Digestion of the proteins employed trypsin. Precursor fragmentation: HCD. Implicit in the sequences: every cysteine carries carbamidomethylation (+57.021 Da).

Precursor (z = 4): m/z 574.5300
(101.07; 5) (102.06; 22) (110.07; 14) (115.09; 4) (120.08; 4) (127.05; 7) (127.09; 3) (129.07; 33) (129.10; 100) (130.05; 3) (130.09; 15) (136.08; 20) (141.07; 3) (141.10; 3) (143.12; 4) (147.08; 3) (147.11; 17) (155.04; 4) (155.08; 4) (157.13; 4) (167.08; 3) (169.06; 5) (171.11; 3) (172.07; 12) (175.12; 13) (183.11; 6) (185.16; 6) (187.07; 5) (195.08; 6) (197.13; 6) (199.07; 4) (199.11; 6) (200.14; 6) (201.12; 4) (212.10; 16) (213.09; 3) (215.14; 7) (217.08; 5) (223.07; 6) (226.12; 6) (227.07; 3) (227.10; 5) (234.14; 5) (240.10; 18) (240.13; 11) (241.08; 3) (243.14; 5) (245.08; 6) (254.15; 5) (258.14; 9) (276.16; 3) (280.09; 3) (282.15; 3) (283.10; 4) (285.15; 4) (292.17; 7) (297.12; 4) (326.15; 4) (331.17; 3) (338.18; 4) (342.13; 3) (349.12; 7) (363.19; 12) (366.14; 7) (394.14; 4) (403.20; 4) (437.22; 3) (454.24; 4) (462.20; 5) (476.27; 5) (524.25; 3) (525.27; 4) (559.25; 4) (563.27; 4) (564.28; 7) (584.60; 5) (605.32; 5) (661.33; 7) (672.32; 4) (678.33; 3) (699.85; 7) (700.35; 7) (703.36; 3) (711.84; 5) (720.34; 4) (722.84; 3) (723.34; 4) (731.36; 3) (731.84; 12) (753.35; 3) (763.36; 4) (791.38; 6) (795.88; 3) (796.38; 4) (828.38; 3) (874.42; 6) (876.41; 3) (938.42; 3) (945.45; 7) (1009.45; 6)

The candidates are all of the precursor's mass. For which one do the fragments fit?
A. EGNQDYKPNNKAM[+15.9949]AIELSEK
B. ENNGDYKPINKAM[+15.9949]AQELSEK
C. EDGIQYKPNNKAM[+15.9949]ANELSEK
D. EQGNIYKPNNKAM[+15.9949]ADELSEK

EQGNIYKPNNKAM[+15.9949]ADELSEK, option D. Counting the matched b and y ions gives 7 for A, 6 for B, 9 for C and 12 for D.

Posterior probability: 99%
Fragment ions: 147.11: y1+, 276.16: y2+, 363.19: y3+, 476.27: y4+, 605.32: y5+, 720.34: y6+, 791.38: y7+, 938.42: y8+, 1009.45: y9+, 731.84: y13++, 795.88: y14++, 564.28: b15+++, 129.10: y1-H2O+, 130.09: y1-NH3+, 258.14: y2-H2O+, 874.42: y8-CH4SO+, 945.45: y9-CH4SO+, 699.85: y13-CH4SO++, 722.84: y13-H2O++, 723.34: y13-NH3++, 240.10: b2-H2O+, 241.08: b2-NH3+, 297.12: b3-H2O+, 524.25: b5-H2O+, 102.06: a1+, 285.15: int(GNI), 326.15: int(PNN), 454.24: int(KPNN), 672.32: int(PNNKAM[+15.9949]), 101.07: imm(Q), 136.08: imm(Y), 700.35: y13-CH4SO++ isotope, 796.38: y14++ isotope